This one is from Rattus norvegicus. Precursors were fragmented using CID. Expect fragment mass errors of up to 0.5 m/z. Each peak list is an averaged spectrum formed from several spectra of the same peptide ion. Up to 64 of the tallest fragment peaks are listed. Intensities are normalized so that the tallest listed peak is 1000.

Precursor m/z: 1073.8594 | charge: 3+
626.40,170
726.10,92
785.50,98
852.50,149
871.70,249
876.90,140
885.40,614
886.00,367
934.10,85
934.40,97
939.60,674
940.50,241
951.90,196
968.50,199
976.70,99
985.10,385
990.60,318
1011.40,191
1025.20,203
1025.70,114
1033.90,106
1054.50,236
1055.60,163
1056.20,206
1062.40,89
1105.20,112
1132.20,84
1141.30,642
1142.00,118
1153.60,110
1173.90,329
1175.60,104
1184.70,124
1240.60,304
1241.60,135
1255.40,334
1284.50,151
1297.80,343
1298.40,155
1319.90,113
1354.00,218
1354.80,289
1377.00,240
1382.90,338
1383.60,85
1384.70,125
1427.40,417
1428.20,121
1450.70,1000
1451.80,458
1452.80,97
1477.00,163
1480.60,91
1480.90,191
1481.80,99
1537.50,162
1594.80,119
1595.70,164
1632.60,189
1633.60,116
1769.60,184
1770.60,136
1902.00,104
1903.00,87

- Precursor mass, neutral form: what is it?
  3218.556 Da [(m/z − 1.00728) × 3].

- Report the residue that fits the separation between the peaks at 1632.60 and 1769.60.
  Observed difference: 137.00. Matching residue: histidine (H). Residue mass: 137.06.

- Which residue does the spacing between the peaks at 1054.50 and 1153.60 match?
  Gap 99.10: valine (V), residue mass 99.07.

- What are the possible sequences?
  GPIVTNEYHC(cam)LGC(cam)MHPISVDSPELGPVLK - very high, 99%

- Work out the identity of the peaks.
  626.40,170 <y6>
726.10,92 <y14^2>
785.50,98 <y15-H2O^2>
852.50,149 <y8>
871.70,249 <?>
876.90,140 <?>
885.40,614 <b15^2>
886.00,367 <?>
934.10,85 <?>
934.40,97 <b16^2>
939.60,674 <y9>
940.50,241 <y9 iso1>
951.90,196 <y25^3>
968.50,199 <y18^2>
976.70,99 <?>
985.10,385 <y26^3>
990.60,318 <b17^2>
1011.40,191 <b9>
1025.20,203 <?>
1025.70,114 <?>
1033.90,106 <b18^2>
1054.50,236 <y10>
1055.60,163 <y10 iso1>
1056.20,206 <?>
1062.40,89 <?>
1105.20,112 <y20^2>
1132.20,84 <?>
1141.30,642 <b20^2>
1142.00,118 <?>
1153.60,110 <y11>
1173.90,329 <y21^2>
1175.60,104 <b21-H2O^2>
1184.70,124 <b21^2>
1240.60,304 <y12>
1241.60,135 <y12 iso1>
1255.40,334 <y22^2>
1284.50,151 <b11>
1297.80,343 <b23^2>
1298.40,155 <?>
1319.90,113 <y23^2>
1354.00,218 <b24^2>
1354.80,289 <?>
1377.00,240 <y24^2>
1382.90,338 <b25^2>
1383.60,85 <?>
1384.70,125 <?>
1427.40,417 <y25^2>
1428.20,121 <?>
1450.70,1000 <y14>
1451.80,458 <y14 iso1>
1452.80,97 <?>
1477.00,163 <y26^2>
1480.60,91 <?>
1480.90,191 <b27^2>
1481.80,99 <?>
1537.50,162 <b28^2>
1594.80,119 <?>
1595.70,164 <?>
1632.60,189 <b14>
1633.60,116 <b14 iso1>
1769.60,184 <b15>
1770.60,136 <b15 iso1>
1902.00,104 <?>
1903.00,87 <?>